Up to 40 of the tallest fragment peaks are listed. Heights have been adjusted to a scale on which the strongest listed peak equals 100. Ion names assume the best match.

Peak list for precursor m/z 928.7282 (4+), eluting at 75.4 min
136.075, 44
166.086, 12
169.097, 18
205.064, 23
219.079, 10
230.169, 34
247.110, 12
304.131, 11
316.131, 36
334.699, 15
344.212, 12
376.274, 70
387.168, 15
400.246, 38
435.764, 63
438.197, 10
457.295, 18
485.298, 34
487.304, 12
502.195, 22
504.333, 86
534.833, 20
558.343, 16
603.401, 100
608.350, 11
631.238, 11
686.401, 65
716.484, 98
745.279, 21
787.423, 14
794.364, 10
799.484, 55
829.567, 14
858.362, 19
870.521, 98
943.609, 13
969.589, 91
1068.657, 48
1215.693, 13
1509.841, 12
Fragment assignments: 376.27 y1 | 504.33 y2 | 603.40 y3 | 716.48 y4 | 829.57 y5 | 943.61 y6 | 787.42 y12²⁺ | 344.21 b1 | 457.30 b2 | 558.34 b3 | 686.40 b4 | 799.48 b5 | 870.52 b6 | 969.59 b7 | 1068.66 b8 | 1215.69 b9 | 487.30 y2-NH3 | 1509.84 y12-CH4SO | 169.10 internal PA | 205.06 internal M[Oxidation]G | 219.08 internal AM[Oxidation] | 247.11 internal VM[Oxidation] | 304.13 internal VM[Oxidation]G | 316.13 internal PAM[Oxidation] | 387.17 internal PAM[Oxidation]A | 502.20 internal PAM[Oxidation]AD | 631.24 internal PAM[Oxidation]ADE | 136.08 immonium Y | 230.17 tag ion
Possible sequences:
1. [TMT6plex]-NITQIAVVM[Oxidation]GSC[Carbamidomethyl]TAGGAYVPAM[Oxidation]ADENIIVQK[TMT6plex] (confidence 99%)
Elemental formula: C154[13C]8H269N39[15N]2O51S3
Monoisotopic mass: 3710.9087 Da
Matched intensity: 81%
Bonds covered: 16 of 30
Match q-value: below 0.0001
Source protein: Methylcrotonoyl-CoA carboxylase beta chain, mitochondrial (Mccc2, Q3ULD5)
Location: 205-235

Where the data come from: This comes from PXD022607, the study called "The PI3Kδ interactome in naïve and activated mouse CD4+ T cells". The material is from Mus musculus. The sample: material: CD4+ T cell blasts; extract: streptavidin affinity purification; mixed: p110δ-AviTag vs control pull-down, unstimulated vs TCR-stimulated. Proteins were cut into peptides with trypsin. Spectra were acquired by HCD fragmentation; the instrument was Q Exactive Plus.